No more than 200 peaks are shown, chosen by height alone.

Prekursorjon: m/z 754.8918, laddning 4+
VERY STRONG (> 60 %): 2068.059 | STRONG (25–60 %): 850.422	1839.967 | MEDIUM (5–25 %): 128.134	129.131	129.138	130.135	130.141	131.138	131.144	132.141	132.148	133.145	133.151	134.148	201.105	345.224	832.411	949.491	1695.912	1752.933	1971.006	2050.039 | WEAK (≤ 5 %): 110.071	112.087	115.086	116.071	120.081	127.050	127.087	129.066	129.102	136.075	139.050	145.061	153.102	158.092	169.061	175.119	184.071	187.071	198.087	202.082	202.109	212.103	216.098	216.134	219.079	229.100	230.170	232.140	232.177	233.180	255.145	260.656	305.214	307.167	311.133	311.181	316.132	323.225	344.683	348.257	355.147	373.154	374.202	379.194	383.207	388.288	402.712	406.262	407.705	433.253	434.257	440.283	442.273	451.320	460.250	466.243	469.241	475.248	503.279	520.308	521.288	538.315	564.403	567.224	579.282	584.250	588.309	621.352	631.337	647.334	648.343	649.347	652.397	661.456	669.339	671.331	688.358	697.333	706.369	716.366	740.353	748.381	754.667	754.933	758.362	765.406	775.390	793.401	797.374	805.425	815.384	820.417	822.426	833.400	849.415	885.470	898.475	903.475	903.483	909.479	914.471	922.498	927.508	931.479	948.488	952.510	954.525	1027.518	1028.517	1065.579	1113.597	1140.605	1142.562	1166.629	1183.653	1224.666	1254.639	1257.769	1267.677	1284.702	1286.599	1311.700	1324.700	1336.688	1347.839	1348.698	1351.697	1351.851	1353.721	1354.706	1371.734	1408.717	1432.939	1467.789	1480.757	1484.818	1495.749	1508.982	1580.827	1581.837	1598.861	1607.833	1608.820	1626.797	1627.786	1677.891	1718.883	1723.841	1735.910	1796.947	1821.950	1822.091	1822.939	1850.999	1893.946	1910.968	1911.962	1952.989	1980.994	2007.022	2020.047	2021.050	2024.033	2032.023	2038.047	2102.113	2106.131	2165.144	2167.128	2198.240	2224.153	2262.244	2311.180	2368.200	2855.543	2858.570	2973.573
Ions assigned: 175.119 (y1 +R); 232.140 (y2 +G); 345.224 (y3 +L); 460.250 (y4 +D); 588.309 (y5 +Q); 716.366 (y6 +Q); 1183.653 (y10); 1284.702 (y11 +T); 1371.734 (y12 +S); 1484.818 (y13 +L); 1598.861 (y14 +N); 1695.912 (y15 +P); 1752.933 (y16 +G); 1839.967 (y17 +S); 1971.006 (y18 +M); 2068.059 (y19 +P); 2167.128 (y20 +V); 2224.153 (y21 +G); 2311.180 (y22 +S); 2368.200 (y23 +G); 434.257 (b1 +[+304.2071]-E); 521.288 (b2 +S); 649.347 (b3 +Q); 706.369 (b4 +G); 793.401 (b5 +S); 850.422 (b6 +G); 949.491 (b7 +V); 158.092 (y1-NH3); 909.479 (y8-NH3); 1065.579 (y9-NH3); 1166.629 (y10-NH3); 1267.677 (y11-NH3); 1353.721 (y12-H2O); 1354.706 (y12-NH3); 1467.789 (y13-NH3); 1581.837 (y14-NH3); 1677.891 (y15-H2O); 1735.910 (y16-NH3); 1821.950 (y17-H2O); 1952.989 (y18-H2O); 2050.039 (y19-H2O); 503.279 (b2-H2O); 631.337 (b3-H2O); 688.358 (b4-H2O); 775.390 (b5-H2O); 832.411 (b6-H2O); 833.400 (b6-NH3); 931.479 (b7-H2O); 406.262 (a1); 621.352 (a3); 765.406 (a5); 822.426 (a6); 127.050 (internal GS-H2O); 145.061 (internal GS); 184.071 (internal GSG-H2O); 198.087 (internal SQ-H2O); 201.105 (internal PM-CO); 202.082 (internal GSG); 212.103 (internal PN); 216.098 (internal SQ); 219.079 (internal MS); 229.100 (internal PM); 316.132 (internal PMS); 373.154 (internal PMSG); 584.250 (internal PMSGPN); 112.087 (R-NH3 immonium); 305.214 (tag ion); 128.134 (reporter); 129.131 (reporter); 129.138 (reporter); 130.135 (reporter); 130.141 (reporter); 131.138 (reporter); 131.144 (reporter); 132.141 (reporter); 132.148 (reporter); 133.145 (reporter); 133.151 (reporter); 134.148 (reporter); 202.109 (internal PM-CO isotope); 1822.939 (y17-H2O isotope)
First choice: [+304.2071]-ESQGSGVPMSGPNLSTTRPIQQDLGR
Estimated probability: 99%
Lower-ranked matches: none
Chemical formula: C119[13C]7H211N37[15N]2O44S; Calculated mass: 3015.5368 Da; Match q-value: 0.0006; Source protein: Voltage-dependent P/Q-type calcium channel subunit alpha-1A (Cacna1a, P54282); Location: 989-1014; Protein's organism: Rattus norvegicus; Residues the ladder does not order: T17-I20

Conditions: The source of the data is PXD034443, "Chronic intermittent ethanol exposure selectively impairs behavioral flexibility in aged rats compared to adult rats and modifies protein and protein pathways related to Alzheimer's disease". The origin of the sample is Rattus norvegicus. The proteins had been digested by trypsin. The data come from Q Exactive HF.